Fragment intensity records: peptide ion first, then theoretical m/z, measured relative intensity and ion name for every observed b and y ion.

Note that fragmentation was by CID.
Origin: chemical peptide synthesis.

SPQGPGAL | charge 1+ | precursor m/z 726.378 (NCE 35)
{313.151, 0.07} <b3>
{357.213, 0.62} <y4>
{370.172, 0.23} <b4>
{414.235, 0.66} <y5>
{467.225, 0.05} <b5>
{524.246, 0.77} <b6>
{542.293, 0.47} <y6>
{595.283, 1.00} <b7>
{639.346, 0.15} <y7>

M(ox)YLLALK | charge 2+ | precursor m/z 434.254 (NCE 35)
{147.113, 0.15} <y1>
{260.197, 0.15} <y2>
{311.106, 0.30} <b2>
{331.234, 0.35} <y3>
{424.190, 0.25} <b3>
{444.318, 0.55} <y4>
{537.274, 0.10} <b4>
{557.402, 1.00} <y5>
{608.311, 0.10} <b5>
{720.465, 0.20} <y6>
{721.395, 0.25} <b6>

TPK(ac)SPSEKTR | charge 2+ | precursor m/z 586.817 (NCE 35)
{175.119, 0.01} <y1>
{199.108, 0.02} <b2>
{276.167, 0.03} <y2>
{359.198, 0.02} <y6^2>
{369.213, 0.23} <b3>
{404.262, 0.08} <y3>
{456.245, 0.27} <b4>
{487.767, 0.81} <y8^2>
{499.761, 0.03} <b9^2>
{533.304, 0.09} <y4>
{536.293, 0.95} <y9^2>
{553.298, 0.02} <b5>
{620.336, 0.04} <y5>
{640.330, 0.01} <b6>
{717.389, 0.97} <y6>
{769.373, 0.05} <b7>
{804.421, 1.00} <y7>
{897.468, 0.03} <b8>
{974.527, 0.20} <y8>
{998.515, 0.03} <b9>
{1071.579, 0.01} <y9>

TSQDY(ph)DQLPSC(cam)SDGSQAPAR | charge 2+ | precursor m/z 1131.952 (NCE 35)
{343.209, 0.02} <y3>
{414.246, 0.02} <y4>
{675.202, 0.02} <b5>
{686.358, 0.05} <y7>
{790.229, 0.03} <b6>
{801.385, 0.02} <y8>
{888.417, 0.05} <y9>
{918.288, 0.02} <b7>
{973.883, 0.02} <y17^2>
{1031.372, 0.23} <b8>
{1037.912, 0.01} <y18^2>
{1048.448, 0.03} <y10>
{1215.457, 0.03} <b10>
{1232.532, 1.00} <y12>
{1345.616, 0.10} <y13>
{1462.519, 0.01} <b12>
{1473.675, 0.03} <y14>
{1577.546, 0.02} <b13>
{1588.702, 0.04} <y15>
{1831.732, 0.01} <y16>
{1849.658, 0.02} <b16>
{1920.695, 0.04} <b17>

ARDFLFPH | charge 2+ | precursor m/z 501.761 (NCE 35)
{156.077, 0.07} <y1>
{228.146, 0.01} <b2>
{253.130, 0.35} <y2>
{343.172, 0.05} <b3>
{375.700, 0.03} <b6^2>
{400.198, 0.06} <y3>
{424.227, 0.06} <b7^2>
{466.243, 0.01} <y7^2>
{490.241, 0.02} <b4>
{603.325, 0.16} <b5>
{660.350, 0.03} <y5>
{750.393, 1.00} <b6>
{775.377, 0.02} <y6>
{847.446, 0.05} <b7>

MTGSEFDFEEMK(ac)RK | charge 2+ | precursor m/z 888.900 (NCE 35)
{290.117, 0.01} <b3>
{303.214, 0.04} <y2>
{377.149, 0.03} <b4>
{473.319, 0.09} <y3>
{505.260, 0.04} <y7^2>
{506.192, 0.06} <b5>
{562.774, 0.02} <y8^2>
{604.360, 0.30} <y4>
{636.308, 0.13} <y9^2>
{653.260, 0.04} <b6>
{700.829, 0.19} <y10^2>
{733.403, 0.38} <y5>
{737.797, 0.02} <b12^2>
{744.345, 0.17} <y11^2>
{768.287, 0.25} <b7>
{772.856, 0.67} <y12^2>
{815.847, 0.07} <b13^2>
{823.380, 0.38} <y13^2>
{862.445, 0.38} <y6>
{915.355, 0.03} <b8>
{1009.514, 1.00} <y7>
{1044.398, 0.04} <b9>
{1124.541, 0.44} <y8>
{1173.440, 0.06} <b10>
{1271.609, 0.45} <y9>
{1304.481, 0.02} <b11>
{1400.651, 0.07} <y10>
{1474.587, 0.03} <b12>
{1487.683, 0.05} <y11>
{1544.705, 0.09} <y12>
{1630.688, 0.04} <b13>
{1645.753, 0.01} <y13>